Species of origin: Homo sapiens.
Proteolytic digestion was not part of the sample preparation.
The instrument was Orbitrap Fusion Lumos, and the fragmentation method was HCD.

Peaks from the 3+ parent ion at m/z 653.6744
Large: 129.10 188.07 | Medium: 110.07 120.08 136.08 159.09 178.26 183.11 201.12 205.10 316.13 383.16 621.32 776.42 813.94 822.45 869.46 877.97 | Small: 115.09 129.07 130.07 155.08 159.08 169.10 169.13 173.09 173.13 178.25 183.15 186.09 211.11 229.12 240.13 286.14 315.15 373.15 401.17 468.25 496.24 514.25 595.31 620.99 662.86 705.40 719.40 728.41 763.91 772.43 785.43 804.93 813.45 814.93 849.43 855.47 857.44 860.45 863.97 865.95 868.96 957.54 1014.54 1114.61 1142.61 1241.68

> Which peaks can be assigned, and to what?
159.09 -> imm W, 186.09 -> int GQ, 201.12 -> a_2, 205.10 -> y_1, 211.11 -> b_2-H2O, 229.12 -> b_2, 286.14 -> b_3, 315.15 -> y_2-H2O, 316.13 -> y_2-NH3, 373.15 -> y_3-NH3, 383.16 -> b_4-H2O, 401.17 -> b_4, 496.24 -> b_5-H2O, 514.25 -> b_5, 595.31 -> b_6-H2O, 662.86 -> b_12-H2O++, 719.40 -> b_13-H2O++, 728.41 -> b_13++, 776.42 -> b_14-H2O++, 785.43 -> b_14++, 804.93 -> b_15-H2O++, 813.94 -> b_15++, 857.44 -> y_15-NH3++, 865.95 -> y_15++, 868.96 -> b_16-H2O++, 869.46 -> b_16-NH3++, 877.97 -> b_16++

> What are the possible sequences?
EVGDIVKVTRMNINGQW (very strong)

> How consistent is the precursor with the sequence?
Theoretical m/z = 653.6754, thus error = -1.5 ppm.

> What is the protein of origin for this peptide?
Crk-like protein (CRKL, P46109), residues 259 to 275.

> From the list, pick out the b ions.
b2, b3, b4, b5, b13, b14, b15 and b16.